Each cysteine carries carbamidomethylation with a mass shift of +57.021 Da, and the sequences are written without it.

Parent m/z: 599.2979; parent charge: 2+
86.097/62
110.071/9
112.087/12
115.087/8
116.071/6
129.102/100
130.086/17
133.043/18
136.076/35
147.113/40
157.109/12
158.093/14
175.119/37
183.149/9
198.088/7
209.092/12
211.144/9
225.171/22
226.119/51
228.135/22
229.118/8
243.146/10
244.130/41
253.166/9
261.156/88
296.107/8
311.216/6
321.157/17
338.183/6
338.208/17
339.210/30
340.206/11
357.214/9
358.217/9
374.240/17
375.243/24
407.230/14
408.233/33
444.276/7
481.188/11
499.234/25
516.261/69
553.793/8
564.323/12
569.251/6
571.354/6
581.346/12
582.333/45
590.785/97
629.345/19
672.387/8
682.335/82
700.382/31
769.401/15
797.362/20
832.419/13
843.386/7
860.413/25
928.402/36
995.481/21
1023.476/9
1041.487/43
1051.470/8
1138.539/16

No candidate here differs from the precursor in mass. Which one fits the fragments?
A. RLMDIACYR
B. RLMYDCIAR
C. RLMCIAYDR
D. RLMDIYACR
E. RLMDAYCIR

A

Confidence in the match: very strong, 99%
Fragment annotation: 86.097 (immonium L/I) | 112.087 (immonium R-17) | 133.043 (immonium C(cam)) | 136.076 (immonium Y) | 157.109 (y(1)-18) | 158.093 (y(1)-17) | 175.119 (y(1)) | 229.118 (int(DI)) | 253.166 (b(2)-17) | 321.157 (y(2)-17) | 338.183 (y(2)) | 481.188 (y(3)-17) | 499.234 (b(4)-17) | 516.261 (b(4)) | 569.251 (y(4)) | 590.785 (prec-17^2+) | 629.345 (b(5)) | 672.387 (a(6)) | 682.335 (y(5)) | 700.382 (b(6)) | 797.362 (y(6)) | 832.419 (a(7)) | 843.386 (b(7)-17) | 860.413 (b(7)) | 928.402 (y(7)) | 995.481 (a(8)) | 1023.476 (b(8)) | 1041.487 (y(8))